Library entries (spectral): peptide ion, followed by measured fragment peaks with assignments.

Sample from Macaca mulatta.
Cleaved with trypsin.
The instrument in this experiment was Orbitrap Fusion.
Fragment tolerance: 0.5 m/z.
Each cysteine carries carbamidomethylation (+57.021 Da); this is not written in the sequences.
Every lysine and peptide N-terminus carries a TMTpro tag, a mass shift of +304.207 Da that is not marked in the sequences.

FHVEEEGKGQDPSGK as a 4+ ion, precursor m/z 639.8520
346.70 89 y4^2+
409.20 57
473.79 70 b5^2+
508.37 93 y2
522.37 242 b8^3+
522.75 73
538.34 119 b6^2+
538.84 40
541.50 79
546.96 58
547.34 35
584.03 245 b10^3+
584.43 174
589.39 69 b2
595.38 81 y3
616.34 74
616.80 142
622.06 56
622.40 999 b11^3+
622.70 788
623.04 176
623.41 52
623.82 65
631.10 40
683.89 57
688.50 34 b3
692.50 624 y4
693.51 190 y4 isotope
741.45 71 y9^2+
741.97 47
807.52 106 y5
808.59 42 y5 isotope
870.55 37 y11^2+
875.55 42 b10^2+
875.97 37
933.10 187 b11^2+
933.70 219
935.10 37 y12^2+
935.60 37 y6
992.63 42 y7
Conf.: high

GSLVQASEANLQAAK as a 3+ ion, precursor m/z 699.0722
451.35 709 y1
452.30 81 y1 isotope
502.37 75
521.34 99
522.40 668 y2
523.38 115 y2 isotope
529.85 67 b8-H2O^2+
574.41 97 b9^2+
579.34 396
579.83 999
593.43 501 y3
631.37 72 b10^2+
661.49 70 b4
686.50 72
687.42 141
687.94 960 b11^2+
688.42 384
690.03 87
721.53 341 y4
722.51 102 y4 isotope
743.46 125
743.98 68
751.93 122 b12^2+
752.43 71
778.98 111
782.14 81
786.93 83
787.45 978 b13^2+
787.97 729
788.52 110
789.52 81
814.55 88
823.07 636 b14^2+
823.55 299
823.96 69
835.49 67
860.58 81 b6
1147.74 74 b9
1238.70 68
1239.71 96
Conf.: high

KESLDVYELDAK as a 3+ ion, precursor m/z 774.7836
407.24 170
451.31 242 y1
519.76 252
522.40 654 y2
543.28 155
555.27 209
590.88 226
591.38 938 b5^2+
591.87 342
637.44 648 y3
640.93 625 b6^2+
641.47 190
681.43 173
722.46 519 b7^2+
722.90 193
750.42 298 y4
786.99 681 b8^2+
787.49 359
787.88 159
813.47 534
828.49 193
843.50 539 b9^2+
844.06 367
879.55 246 y5
901.06 999 b10^2+
901.63 592
936.55 342 b11^2+
1038.62 596
1042.58 263 y6
1081.23 338
1081.69 271
1082.19 318
1082.67 178
1083.20 418
1083.66 272
1084.16 256
1084.67 490
1141.72 394 y7
1214.63 170
1285.70 268
Conf.: high